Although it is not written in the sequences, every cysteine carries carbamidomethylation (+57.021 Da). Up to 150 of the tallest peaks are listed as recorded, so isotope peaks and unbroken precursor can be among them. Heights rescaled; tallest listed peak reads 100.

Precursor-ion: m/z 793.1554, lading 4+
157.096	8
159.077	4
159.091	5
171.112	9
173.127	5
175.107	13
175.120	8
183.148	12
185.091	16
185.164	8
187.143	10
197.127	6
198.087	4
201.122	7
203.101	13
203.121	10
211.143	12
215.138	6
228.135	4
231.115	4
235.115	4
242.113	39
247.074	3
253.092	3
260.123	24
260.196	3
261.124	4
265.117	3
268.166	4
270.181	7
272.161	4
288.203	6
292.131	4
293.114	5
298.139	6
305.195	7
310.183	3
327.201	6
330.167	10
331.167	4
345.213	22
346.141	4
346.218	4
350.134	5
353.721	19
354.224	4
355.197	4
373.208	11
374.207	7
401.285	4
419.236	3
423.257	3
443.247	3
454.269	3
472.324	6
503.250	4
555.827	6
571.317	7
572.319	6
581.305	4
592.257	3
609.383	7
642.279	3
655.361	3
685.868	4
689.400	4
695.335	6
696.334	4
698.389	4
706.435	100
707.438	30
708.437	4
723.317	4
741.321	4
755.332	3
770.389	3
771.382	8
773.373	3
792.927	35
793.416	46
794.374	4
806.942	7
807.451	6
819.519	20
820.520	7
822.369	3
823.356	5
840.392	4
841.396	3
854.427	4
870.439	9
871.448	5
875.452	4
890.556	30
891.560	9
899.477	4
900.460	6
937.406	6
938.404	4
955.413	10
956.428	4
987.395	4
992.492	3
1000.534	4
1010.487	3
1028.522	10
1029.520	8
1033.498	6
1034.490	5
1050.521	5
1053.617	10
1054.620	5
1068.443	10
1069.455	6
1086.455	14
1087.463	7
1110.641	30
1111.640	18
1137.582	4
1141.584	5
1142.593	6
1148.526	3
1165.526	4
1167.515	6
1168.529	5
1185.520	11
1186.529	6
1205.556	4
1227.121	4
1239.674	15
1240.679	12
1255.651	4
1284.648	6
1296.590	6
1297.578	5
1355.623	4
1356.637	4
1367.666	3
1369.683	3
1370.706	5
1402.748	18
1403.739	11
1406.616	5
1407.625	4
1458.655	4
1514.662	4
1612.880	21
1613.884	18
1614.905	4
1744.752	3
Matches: {"TTGIVMDSGDGVSHTVPIYEGYALPHAILR": "firm, 99%"}
Modified residues: none; Elemental formula: C141H221N37O44S; Explained intensity: 57%; Backbone bonds with an ion: 17 of 29; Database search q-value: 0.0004; Measured neutral mass: 3168.592 Da; Residues the ladder does not order: V5-T15, P17-I18
Fragment assignments: 157.096: int(GV) | 159.077: int(TG) | 171.112: int(GI) | 173.127: int(TV-28) | 175.107: a2 | 175.120: y1 | 183.148: int(PI-28) | 185.091: b2-18 | 197.127: int(VP) | 201.122: int(TV) | 203.101: b2 | 203.121: int(VM-28) | 211.143: int(PI) | 231.115: int(VM) | 242.113: b3-18 | 247.074: int(MD) | 260.123: b3 | 261.124: b3 13C | 265.117: int(YE-28) | 270.181: int(GIV) | 272.161: int(TGI) | 288.203: y2 | 292.131: int(GYA) | 293.114: int(YE) | 305.195: y5^2 | 345.213: a4 | 346.141: int(VMD) | 346.218: a4 13C | 350.134: int(YEG) | 353.721: y6^2 | 354.224: y6^2 13C | 355.197: b4-18 | 373.208: b4 | 374.207: int(PIY) | 401.285: y3 | 454.269: b5-18 | 472.324: y4 | 503.250: int(PIYE) | 555.827: y10^2 | 571.317: y15^3 | 609.383: y5 | 689.400: y6-17 | 706.435: y6 | 707.438: y6 13C | 708.437: y6 13C2 | 806.942: y14^2 | 819.519: y7 | 820.520: y7 13C | 890.556: y8 | 891.560: y8 13C | 1053.617: y9 | 1054.620: y9 13C | 1110.641: y10 | 1111.640: y10 13C | 1239.674: y11 | 1240.679: y11 13C | 1402.748: y12 | 1458.655: b15 | 1612.880: y14 | 1613.884: y14 13C

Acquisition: The sample: organism: Dichocoenia stokesii; material: coral nubbin (tissue with skeleton). Peptides were generated by digestion with trypsin. The mass spectrometer used for acquisition was Orbitrap Fusion Lumos.